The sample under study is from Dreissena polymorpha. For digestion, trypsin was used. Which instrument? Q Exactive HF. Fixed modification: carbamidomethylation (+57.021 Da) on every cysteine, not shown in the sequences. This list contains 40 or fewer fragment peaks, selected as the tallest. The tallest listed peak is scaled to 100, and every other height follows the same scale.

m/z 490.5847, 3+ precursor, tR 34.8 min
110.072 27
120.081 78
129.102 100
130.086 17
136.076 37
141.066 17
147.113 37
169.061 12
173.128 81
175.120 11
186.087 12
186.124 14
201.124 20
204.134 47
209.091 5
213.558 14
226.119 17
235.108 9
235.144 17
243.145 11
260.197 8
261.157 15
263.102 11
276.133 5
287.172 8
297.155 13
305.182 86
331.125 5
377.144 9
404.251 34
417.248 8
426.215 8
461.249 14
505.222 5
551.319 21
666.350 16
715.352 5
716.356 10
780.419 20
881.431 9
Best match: ANKFQTNDFVTGK, secure, 99%
Chemical formula: C65H100N18O21
Calculated monoisotopic mass: 1468.7310 Da
Error: +0.8 ppm
Backbone bonds with an ion: 9 of 12
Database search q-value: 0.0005
Taxon: Dreissena polymorpha
Residues whose order the peaks leave open: A1-N2, K3-F4, T6-N7
Assignments: y1-H2O (129.102), y3 (305.182), internal VT-CO (173.128), imm(F) (120.081), y2 (204.134), y1 (147.113), y4 (404.251), y5 (551.319), internal VT (201.124), y1-NH3 (130.086), y6 (666.350), b4 (461.249), y2-H2O (186.124), b3-NH3 (297.155), b2-NH3 (169.061), b2 (186.087), internal NK (243.145), internal DF (263.102), internal DF-CO (235.108), internal NDF (377.144), y8 (881.431), y3-H2O (287.172), internal FQ (276.133), internal TND (331.125)